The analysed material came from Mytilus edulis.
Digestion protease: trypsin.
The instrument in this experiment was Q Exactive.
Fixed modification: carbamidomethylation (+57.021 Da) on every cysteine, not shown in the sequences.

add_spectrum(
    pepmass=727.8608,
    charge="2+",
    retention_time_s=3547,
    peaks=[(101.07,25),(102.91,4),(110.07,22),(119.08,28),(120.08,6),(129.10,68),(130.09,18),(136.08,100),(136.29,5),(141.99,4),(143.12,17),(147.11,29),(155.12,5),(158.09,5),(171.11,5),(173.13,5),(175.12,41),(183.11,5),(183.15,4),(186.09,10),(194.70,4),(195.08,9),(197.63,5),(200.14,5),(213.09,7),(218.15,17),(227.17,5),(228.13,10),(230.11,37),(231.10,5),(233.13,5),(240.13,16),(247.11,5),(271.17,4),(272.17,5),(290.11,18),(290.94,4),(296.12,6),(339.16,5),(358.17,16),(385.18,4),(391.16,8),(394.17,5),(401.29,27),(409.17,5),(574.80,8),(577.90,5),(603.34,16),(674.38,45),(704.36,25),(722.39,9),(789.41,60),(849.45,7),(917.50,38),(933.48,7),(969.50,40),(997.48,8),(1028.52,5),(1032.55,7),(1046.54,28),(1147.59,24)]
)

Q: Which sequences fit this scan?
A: GSYTEKDASDLIR
Match confidence: 99%

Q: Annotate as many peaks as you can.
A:
136.08,imm Y
158.09,y1-NH3
175.12,y1
213.09,internal-TE-H2O
227.17,internal-LI
231.10,internal-TE
271.17,y2-NH3
290.11,b3-H2O
391.16,b4-H2O
401.29,y3
409.17,b4
603.34,y5
674.38,y6
789.41,y7
917.50,y8
1028.52,y9-H2O
1046.54,y9
1147.59,y10

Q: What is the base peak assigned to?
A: mz=136.08; ion=imm Y; description=the immonium ion of tyrosine

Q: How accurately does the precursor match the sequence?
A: +1.5 ppm, based on a calculated m/z of 727.8597.